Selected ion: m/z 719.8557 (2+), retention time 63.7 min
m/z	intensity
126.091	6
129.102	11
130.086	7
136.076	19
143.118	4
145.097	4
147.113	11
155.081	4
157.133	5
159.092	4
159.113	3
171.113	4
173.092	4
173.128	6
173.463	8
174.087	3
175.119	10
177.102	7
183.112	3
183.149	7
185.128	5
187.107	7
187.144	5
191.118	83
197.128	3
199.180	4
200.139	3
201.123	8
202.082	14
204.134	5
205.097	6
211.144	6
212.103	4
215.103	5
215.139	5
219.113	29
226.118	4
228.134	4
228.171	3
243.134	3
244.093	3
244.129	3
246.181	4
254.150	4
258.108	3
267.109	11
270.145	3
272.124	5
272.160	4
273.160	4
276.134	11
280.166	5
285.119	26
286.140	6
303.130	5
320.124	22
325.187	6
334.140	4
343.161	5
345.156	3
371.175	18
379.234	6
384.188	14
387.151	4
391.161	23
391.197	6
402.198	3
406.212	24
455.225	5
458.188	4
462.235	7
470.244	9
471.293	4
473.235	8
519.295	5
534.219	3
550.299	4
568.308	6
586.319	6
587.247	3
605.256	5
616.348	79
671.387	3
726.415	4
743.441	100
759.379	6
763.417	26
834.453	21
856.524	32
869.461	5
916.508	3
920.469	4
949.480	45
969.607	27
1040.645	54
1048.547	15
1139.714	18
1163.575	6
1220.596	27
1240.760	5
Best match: FAGDVDAFVGERR
Conf.: confident
Modifications: none; Elemental formula: C63H95N19O20; Theoretical neutral mass: 1437.7001 Da; Share of listed intensity explained: 37%; Bonds covered: 8 of 12; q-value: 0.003; Stretches of unproven order: F1-A2, V9-R12
Labelled peaks: a2 at 191.12; y5 at 616.35; y8 at 949.48; b2 at 219.11; y11 at 1220.60; y6 at 763.42; b4 at 391.16; y7 at 834.45; y9 at 1048.55; b3 at 276.13; y1 at 175.12; internal VDA at 286.14; y10 at 1163.58; internal GDV at 272.12; internal AGDV at 343.16; b6 at 605.26; internal GDVD at 387.15; internal DAF at 334.14; internal AGD at 244.09; b6-H2O at 587.25

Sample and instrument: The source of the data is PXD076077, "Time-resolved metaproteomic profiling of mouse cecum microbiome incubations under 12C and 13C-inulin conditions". For digestion, trypsin was used. Acquisition: HCD on Orbitrap Fusion.